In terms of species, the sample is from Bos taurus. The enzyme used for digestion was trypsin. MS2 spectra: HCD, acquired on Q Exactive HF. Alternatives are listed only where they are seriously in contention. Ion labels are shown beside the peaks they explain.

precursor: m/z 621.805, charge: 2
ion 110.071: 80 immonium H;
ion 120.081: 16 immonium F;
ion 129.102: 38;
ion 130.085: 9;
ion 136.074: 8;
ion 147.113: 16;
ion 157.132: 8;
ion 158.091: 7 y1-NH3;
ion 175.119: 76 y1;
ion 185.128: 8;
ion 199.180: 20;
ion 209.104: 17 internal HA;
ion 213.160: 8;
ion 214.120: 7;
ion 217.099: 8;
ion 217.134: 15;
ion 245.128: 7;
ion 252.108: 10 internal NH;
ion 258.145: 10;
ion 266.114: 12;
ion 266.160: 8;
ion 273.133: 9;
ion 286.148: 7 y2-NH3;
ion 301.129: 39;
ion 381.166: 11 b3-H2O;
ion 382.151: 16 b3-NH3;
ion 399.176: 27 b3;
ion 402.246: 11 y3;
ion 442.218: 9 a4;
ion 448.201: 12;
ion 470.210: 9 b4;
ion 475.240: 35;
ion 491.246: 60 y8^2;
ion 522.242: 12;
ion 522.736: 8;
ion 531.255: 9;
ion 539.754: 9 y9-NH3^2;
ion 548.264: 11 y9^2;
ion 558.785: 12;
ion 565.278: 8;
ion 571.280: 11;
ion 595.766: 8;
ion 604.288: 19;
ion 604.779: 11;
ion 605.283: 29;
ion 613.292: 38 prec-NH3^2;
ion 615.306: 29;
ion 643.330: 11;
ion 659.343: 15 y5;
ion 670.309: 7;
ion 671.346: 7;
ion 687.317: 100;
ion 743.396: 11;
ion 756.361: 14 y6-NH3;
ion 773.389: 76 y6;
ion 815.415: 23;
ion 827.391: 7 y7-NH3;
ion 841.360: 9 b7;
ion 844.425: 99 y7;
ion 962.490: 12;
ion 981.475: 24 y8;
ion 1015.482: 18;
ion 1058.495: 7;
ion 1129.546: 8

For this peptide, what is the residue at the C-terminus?
R (arginine).

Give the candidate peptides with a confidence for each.
FNHANQEVQR
Confidence: very strong
Next best: none close

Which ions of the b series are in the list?
b3, b4 and b7.

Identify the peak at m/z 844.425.
The ion y7 accounts for m/z 844.425: the last 7 residues (ANQEVQR), charge 1+.